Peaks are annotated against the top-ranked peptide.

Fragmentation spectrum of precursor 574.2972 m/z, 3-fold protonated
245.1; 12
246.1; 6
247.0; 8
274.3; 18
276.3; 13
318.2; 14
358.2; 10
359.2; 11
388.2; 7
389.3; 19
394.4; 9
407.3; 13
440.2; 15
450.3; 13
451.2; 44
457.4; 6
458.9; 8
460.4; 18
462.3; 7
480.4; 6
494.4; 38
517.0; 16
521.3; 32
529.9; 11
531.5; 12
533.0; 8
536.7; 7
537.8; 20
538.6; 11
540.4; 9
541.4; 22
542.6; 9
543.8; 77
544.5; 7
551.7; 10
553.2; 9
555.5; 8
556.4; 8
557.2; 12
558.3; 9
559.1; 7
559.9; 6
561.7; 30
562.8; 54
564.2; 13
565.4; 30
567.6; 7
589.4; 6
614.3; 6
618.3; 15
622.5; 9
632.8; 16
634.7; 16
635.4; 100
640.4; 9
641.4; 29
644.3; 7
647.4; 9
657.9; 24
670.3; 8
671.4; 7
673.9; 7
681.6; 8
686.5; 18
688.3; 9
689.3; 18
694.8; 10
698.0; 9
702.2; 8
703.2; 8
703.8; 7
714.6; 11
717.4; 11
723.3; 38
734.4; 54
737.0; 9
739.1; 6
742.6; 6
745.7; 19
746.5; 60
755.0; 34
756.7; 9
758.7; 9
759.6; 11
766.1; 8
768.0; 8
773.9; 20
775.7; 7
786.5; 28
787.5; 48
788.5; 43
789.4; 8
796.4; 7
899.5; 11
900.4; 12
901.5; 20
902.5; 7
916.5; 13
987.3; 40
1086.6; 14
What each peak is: y2 276.3, y5++ 318.2, b7++ or y7-H2O++ 394.4, y3 407.3, b4 440.2, b8++ or y8-H2O++ 458.9, b9++ 494.4, y4 521.3, y9++ 541.4, b10++ 543.8, y5 635.4, b6 640.4, y11++ 641.4, b12++ 657.9, y12++ 698.0, b13++ 723.3, y6 734.4, y13++ 755.0, b14++ 773.9, b7 787.5, b8 916.5, b10 1086.6
Rank 1: VLNLSIM(+15.99)EAVNNMTR (very high)
PTMs: oxidation on M7
Monoisotopic mass: 1719.8648 Da
Explained intensity: 38%
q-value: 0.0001
Observed mass: 1719.870 Da

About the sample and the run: Species listed for the study: Bathymodiolus thermophilus and Bathymodiolus azoricus. Sample conditions: material: gill tissue. Enzymatic digestion was performed using trypsin. MS2 resolution: low (0.5 m/z tolerance).